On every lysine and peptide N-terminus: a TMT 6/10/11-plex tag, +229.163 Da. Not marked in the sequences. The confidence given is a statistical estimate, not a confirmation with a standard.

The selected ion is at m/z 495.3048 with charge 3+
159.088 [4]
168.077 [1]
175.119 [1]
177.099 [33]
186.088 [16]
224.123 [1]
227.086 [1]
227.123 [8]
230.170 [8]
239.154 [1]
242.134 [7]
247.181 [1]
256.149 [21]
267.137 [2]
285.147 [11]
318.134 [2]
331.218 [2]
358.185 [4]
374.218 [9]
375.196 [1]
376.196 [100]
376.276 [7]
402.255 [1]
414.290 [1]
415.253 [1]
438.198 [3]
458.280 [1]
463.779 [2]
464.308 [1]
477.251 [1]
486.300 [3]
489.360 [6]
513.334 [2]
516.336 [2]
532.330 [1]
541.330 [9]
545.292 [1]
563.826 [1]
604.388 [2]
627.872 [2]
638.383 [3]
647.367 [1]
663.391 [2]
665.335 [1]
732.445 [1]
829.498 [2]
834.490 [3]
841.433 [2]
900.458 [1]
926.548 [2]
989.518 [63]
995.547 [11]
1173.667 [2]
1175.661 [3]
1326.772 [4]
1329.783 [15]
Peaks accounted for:
ion	m/z
y1	376.276
y2	489.360
y3	604.388
y4	732.445
y5	829.498
y5 2+	415.253
y6	926.548
y6 2+	463.779
b1	331.218
b2	402.255
b7	995.547
b3-NH3	541.330
b4-NH3	638.383
tag ion	230.170
Best match: TARPPQDLK [90%]
PTMs: only the fixed ones | Elemental formula: C60[13C]8H116N16[15N]2O18 | Matched intensity: 15% | Backbone bonds with an ion: 8 of 8 | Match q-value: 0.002 | Precursor neutral mass: 1482.893 Da | Stretches of unproven order: none

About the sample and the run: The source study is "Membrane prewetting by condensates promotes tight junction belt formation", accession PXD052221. Organism of origin: Canis lupus familiaris. Time-resolved APEX2 proximity proteomics of ZO-1 in MDCK-II cells after a calcium switch, to follow how tight junction composition changes during belt assembly. Samples are compared with the calcium-depleted state (time zero) using TMT10plex labelling. Sample conditions: strain: MDCK-II. Proteolysis: trypsin. Recorded on Orbitrap Fusion Lumos.